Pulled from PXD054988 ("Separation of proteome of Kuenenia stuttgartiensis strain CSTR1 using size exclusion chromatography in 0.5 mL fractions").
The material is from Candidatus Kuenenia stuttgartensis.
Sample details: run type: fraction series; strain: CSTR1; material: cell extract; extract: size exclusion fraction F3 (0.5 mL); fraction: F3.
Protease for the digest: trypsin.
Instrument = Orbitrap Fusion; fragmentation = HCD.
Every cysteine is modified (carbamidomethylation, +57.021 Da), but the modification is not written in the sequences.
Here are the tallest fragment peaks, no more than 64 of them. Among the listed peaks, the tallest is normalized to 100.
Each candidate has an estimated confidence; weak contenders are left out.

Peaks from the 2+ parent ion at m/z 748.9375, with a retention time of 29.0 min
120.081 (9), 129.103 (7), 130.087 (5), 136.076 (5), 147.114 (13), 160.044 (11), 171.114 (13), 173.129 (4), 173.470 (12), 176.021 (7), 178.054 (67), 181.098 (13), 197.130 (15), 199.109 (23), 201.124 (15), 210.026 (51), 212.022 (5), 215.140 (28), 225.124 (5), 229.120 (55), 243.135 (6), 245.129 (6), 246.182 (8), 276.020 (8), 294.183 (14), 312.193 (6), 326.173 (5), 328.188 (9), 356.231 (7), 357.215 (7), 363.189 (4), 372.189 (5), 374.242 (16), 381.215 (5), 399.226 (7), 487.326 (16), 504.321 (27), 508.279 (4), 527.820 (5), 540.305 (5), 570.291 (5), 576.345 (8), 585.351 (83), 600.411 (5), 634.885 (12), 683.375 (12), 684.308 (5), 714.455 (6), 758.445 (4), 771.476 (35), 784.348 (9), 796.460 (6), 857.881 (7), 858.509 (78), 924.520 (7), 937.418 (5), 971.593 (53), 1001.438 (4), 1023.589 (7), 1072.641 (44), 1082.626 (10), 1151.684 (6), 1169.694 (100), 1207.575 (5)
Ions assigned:
129.103: y(1)-H2O
130.087: y(1)-NH3
147.114: y(1)
171.114: int PT-CO
181.098: int PT-H2O
197.130: int VP
199.109: int PT
201.124: a(2)
215.140: int TL
229.120: b(2)
246.182: y(2)
294.183: int PTL-H2O
312.193: int PTL
328.188: b(3)
356.231: y(3)-H2O
357.215: y(3)-NH3
372.189: int LSGN
374.242: y(3)
399.226: int PTLS
487.326: y(4)
508.279: b(5)-H2O
527.820: y(10)-H2O(2+)
570.291: int PTLSGN
576.345: y(11)-H2O(2+)
585.351: y(11)(2+)
600.411: y(5)
634.885: y(12)(2+)
714.455: y(6)
771.476: y(7)
858.509: y(8)
971.593: y(9)
1072.641: y(10)
1151.684: y(11)-H2O
1169.694: y(11)
Proposed sequence: IDVPTLSGNIIQVK
Assignment confidence: 0.50
Next best: LDVPTLSGNIIQVK (0.50)
Observed mass: 1495.860 Da